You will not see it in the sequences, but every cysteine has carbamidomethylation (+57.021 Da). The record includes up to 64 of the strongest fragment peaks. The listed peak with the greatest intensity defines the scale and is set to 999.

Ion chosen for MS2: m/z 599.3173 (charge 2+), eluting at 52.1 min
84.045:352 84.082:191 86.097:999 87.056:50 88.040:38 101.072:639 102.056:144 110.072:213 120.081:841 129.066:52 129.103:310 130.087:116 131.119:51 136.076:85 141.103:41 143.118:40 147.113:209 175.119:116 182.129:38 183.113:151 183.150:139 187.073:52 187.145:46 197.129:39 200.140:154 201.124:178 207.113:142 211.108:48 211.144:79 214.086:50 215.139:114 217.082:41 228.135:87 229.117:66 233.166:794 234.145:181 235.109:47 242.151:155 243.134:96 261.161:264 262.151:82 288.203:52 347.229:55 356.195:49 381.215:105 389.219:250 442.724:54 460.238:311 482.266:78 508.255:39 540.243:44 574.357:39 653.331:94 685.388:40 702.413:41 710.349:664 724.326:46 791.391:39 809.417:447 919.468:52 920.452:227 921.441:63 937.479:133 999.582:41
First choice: FLQVGGNTFSK
Assignment confidence: 0.99
Could also be: -
Chemical formula: C55H84N14O16 | Mass error: +0.9 ppm | Matched intensity: 75% | Backbone bonds with an ion: 8 of 10 | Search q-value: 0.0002 | Protein: Tyrosine-protein kinase HCK (HCK, P08631) | Organism: Homo sapiens | Stretches of unproven order: F1-L2, G6-N7
Ion assignments: 84.045 is imm Q-NH3, 84.082 is imm K-NH3, 86.097 is imm L/I, 87.056 is imm N, 101.072 is imm Q, 120.081 is imm F, 129.103 is y1-H2O, 130.087 is y1-NH3, 147.113 is y1, 200.140 is int QV-CO, 207.113 is int FS-CO, 228.135 is int QV, 233.166 is a2, 234.145 is y2, 235.109 is int FS, 242.151 is int LQ, 261.161 is b2, 381.215 is y3, 389.219 is b3, 460.238 is y9-H2O^2+, 482.266 is y4, 653.331 is y6, 710.349 is y7, 809.417 is y8, 919.468 is y9-H2O, 920.452 is y9-NH3, 937.479 is y9
Looks chimeric with: LGHAETDEQLQNIISK, 3+, precursor 599.31. Ions: 347.229 is y3, 508.255 is b5, 574.357 is y5, 702.413 is y6, 724.326 is b7

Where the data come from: The sample originates from Homo sapiens. Sample conditions: treatment: vehicle (DMSO); time: 7 h; method: label-free. The digest was prepared with trypsin. Fragmentation method: HCD.